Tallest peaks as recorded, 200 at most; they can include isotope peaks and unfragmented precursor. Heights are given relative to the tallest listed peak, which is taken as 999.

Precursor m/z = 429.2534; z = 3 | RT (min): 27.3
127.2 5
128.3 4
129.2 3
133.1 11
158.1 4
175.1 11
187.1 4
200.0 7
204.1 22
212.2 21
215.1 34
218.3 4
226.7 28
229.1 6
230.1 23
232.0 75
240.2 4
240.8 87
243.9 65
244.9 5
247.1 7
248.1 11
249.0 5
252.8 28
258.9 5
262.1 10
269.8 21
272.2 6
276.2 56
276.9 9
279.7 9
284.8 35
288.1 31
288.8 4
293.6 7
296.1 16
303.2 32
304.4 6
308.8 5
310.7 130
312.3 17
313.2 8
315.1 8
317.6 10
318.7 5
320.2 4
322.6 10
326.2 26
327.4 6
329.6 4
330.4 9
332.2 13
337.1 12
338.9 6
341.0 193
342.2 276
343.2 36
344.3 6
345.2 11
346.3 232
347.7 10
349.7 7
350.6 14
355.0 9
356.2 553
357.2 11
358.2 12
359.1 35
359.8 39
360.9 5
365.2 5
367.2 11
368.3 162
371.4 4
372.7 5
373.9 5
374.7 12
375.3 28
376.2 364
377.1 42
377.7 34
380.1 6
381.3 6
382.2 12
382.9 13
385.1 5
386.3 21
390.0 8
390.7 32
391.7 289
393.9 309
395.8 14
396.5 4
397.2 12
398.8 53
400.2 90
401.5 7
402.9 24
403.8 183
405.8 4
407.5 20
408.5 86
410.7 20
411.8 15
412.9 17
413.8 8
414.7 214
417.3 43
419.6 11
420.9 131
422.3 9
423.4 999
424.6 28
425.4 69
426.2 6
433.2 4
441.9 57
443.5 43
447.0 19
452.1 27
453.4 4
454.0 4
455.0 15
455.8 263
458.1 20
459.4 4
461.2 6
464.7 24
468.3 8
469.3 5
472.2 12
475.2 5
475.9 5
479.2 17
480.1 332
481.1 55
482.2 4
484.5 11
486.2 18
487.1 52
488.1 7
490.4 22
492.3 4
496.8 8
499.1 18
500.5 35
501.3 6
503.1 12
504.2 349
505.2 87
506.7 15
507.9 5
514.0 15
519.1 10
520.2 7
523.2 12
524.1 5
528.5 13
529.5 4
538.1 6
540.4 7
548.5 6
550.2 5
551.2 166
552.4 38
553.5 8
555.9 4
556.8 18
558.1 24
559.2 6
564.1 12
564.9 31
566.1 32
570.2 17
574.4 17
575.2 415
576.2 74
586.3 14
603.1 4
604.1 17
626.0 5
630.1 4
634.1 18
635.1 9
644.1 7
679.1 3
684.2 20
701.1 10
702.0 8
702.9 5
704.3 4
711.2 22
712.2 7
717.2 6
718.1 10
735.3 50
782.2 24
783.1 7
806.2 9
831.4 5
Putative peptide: (+229.16)-LHAC(+57.02)AQK(+229.16)
Probability correct: 0.99
Other contenders: none close
Modified residues: a TMT 6/10/11-plex tag on the N-terminus, carbamidomethylation on C4 and a TMT 6/10/11-plex tag on K7 | Chemical formula: C50[13C]8H98N14[15N]2O14S | Theoretical neutral mass: 1284.7378 Da | Matched intensity: 52% | Bonds covered: 5 of 6 | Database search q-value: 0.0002 | Taxon: Mus musculus | Precursor neutral mass: 1284.738 Da
Fragment annotation: 376.2 (y(1)), 504.2 (y(2)), 575.2 (y(3)), 735.3 (y(4)), 368.3 (y(4)²⁺), 403.8 (y(5)²⁺), 480.1 (b(2)), 240.8 (b(2)²⁺), 551.2 (b(3)), 711.2 (b(4)), 356.2 (b(4)²⁺), 782.2 (b(5)), 391.7 (b(5)²⁺), 455.8 (b(6)²⁺), 423.4 (precursor-H2O³⁺), 377.1 (y(1) iso1), 481.1 (b(2) iso1), 505.2 (y(2) iso1), 576.2 (y(3) iso1), 712.2 (b(4) iso1), 783.1 (b(5) iso1)

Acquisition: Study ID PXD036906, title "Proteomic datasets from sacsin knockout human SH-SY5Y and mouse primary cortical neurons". The biological material was derived from Mus musculus. The peptides come from proteins digested with trypsin. These are CID spectra. MS2 resolution: low (0.5 m/z tolerance).